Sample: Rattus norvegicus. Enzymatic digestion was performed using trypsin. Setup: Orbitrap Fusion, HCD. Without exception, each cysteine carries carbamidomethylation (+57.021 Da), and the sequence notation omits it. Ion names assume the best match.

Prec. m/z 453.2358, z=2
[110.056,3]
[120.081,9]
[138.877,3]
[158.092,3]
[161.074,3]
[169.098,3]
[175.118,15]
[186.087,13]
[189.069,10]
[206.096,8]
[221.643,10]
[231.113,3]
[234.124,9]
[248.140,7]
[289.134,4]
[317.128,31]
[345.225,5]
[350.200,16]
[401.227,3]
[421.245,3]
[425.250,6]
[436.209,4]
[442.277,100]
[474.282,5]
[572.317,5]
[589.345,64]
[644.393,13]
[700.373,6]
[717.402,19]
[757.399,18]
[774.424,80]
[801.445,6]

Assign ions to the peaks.
m/z 175.118: y1
m/z 345.225: y3
m/z 442.277: y4
m/z 221.643: y4++
m/z 589.345: y5
m/z 717.402: y6
m/z 774.424: y7
m/z 189.069: b2
m/z 317.128: b3
m/z 158.092: y1-NH3
m/z 425.250: y4-NH3
m/z 572.317: y5-NH3
m/z 700.373: y6-NH3
m/z 757.399: y7-NH3
m/z 161.074: a2
m/z 289.134: a3
m/z 169.098: internal-PA
m/z 186.087: internal-GQ
m/z 120.081: imm F

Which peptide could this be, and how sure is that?
MGQFPAVR
Chance of being right: 0.99
Close rivals: n/a

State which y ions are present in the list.
y1, y3, y4, y5, y6 and y7.